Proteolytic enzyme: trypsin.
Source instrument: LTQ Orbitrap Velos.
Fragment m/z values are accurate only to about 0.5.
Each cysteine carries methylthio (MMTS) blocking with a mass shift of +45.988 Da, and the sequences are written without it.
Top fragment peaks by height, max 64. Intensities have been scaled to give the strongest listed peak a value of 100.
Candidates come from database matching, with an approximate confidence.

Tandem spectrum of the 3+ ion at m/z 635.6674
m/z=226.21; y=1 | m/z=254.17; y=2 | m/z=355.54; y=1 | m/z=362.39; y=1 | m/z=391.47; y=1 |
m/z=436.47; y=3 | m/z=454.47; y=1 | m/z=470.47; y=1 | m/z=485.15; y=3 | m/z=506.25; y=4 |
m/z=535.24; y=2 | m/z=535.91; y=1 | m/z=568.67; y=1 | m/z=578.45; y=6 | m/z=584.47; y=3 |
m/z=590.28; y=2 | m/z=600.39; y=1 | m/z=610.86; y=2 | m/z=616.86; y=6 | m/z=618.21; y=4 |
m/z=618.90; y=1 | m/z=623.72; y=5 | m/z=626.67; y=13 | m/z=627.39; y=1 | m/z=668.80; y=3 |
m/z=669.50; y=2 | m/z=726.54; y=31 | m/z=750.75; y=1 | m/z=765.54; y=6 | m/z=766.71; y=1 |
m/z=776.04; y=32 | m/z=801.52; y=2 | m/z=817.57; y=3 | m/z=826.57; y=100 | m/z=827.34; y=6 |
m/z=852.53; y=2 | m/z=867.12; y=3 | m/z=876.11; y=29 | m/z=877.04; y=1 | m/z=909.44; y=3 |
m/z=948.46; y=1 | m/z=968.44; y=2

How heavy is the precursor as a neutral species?
A neutral mass of 1903.980 Da follows from (m/z − 1.00728) × 3.

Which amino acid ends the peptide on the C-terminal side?
K (lysine).

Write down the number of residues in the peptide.
Number of residues: 18.

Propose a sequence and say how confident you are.
1. GPVTVDTGMVMNISDLKK [very high, 99%]

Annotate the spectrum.
m/z 590.28: y5
m/z 817.57: y7
m/z 618.21: y11^2
m/z 668.80: y12^2
m/z 726.54: y13^2
m/z 776.04: y14^2
m/z 826.57: y15^2
m/z 876.11: y16^2
m/z 584.47: y16^3
m/z 616.86: y17^3
m/z 254.17: b3
m/z 867.12: y16-H2O^2

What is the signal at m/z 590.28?
m/z 590.28: y5, the last 5 residues (SDLKK), charge 1+.

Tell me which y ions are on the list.
y5, y7, y11, y12, y13, y14, y15, y16 and y17.

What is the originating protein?
6-pyruvoyltetrahydropterin synthase (BEMITA_LOCUS11838, A0A9P0F5Z7), residues 57 to 74.

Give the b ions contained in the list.
b3.